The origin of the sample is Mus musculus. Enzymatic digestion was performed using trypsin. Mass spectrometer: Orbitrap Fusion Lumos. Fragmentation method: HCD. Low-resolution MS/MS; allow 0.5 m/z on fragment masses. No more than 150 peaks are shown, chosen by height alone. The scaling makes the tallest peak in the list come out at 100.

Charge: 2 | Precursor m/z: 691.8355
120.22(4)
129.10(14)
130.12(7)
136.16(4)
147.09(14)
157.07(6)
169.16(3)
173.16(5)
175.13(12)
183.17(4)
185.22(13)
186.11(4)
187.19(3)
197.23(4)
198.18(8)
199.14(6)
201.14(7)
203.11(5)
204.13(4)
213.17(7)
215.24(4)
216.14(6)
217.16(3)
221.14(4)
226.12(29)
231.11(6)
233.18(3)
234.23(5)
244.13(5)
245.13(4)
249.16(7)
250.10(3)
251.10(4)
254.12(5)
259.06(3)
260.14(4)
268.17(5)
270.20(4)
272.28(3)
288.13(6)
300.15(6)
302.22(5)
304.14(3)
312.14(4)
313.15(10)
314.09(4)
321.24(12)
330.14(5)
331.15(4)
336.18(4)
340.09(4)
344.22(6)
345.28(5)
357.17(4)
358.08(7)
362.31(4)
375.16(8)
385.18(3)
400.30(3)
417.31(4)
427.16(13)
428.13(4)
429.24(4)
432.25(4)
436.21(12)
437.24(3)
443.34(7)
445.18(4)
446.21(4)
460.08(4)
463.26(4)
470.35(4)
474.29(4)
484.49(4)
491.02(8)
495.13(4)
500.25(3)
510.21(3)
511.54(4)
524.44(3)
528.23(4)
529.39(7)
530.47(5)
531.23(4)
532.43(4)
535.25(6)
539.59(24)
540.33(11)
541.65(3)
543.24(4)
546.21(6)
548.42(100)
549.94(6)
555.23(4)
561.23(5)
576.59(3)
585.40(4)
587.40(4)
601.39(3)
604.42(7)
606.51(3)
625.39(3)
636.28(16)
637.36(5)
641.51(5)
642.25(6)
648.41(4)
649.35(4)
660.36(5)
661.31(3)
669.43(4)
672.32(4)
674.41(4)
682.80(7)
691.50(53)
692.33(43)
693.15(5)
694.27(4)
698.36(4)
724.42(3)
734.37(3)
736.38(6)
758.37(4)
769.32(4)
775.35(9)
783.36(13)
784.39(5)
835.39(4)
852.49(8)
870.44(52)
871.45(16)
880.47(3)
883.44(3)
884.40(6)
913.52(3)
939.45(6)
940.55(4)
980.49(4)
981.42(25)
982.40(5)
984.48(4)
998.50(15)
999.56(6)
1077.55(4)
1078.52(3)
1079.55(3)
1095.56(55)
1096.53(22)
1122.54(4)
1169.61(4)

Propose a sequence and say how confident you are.
ACIPQSFTVDSSK
Probability correct: 0.99

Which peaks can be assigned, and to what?
234.23 y2, 321.24 y3, 436.21 y4, 535.25 y5, 636.28 y6, 783.36 y7, 870.44 y8, 998.50 y9, 1095.56 y10, 548.42 y10++, 175.13 b2, 288.13 b3, 385.18 b4, 129.10 y1-H2O, 216.14 y2-H2O, 304.14 y3-NH3, 980.49 y9-H2O, 981.42 y9-NH3, 1077.55 y10-H2O, 157.07 b2-H2O, 270.20 b3-H2O, 260.14 a3, 357.17 a4, 147.09 y1 or a2, 437.24 y4 isotope, 637.36 y6 isotope, 784.39 y7 isotope, 871.45 y8 isotope, 982.40 y9-NH3 isotope, 999.56 y9 isotope, 1096.53 y10 isotope

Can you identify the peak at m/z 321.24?
You are looking at y3 at m/z 321.24, which corresponds to the last 3 residues (SSK), charge 1+.

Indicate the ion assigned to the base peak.
m/z 548.42 is assigned as y10++, that is, the last 10 residues (PQSFTVDSSK), charge 2+.

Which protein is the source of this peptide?
Filamin-B (Flnb, Q80X90), residues 1437 to 1449.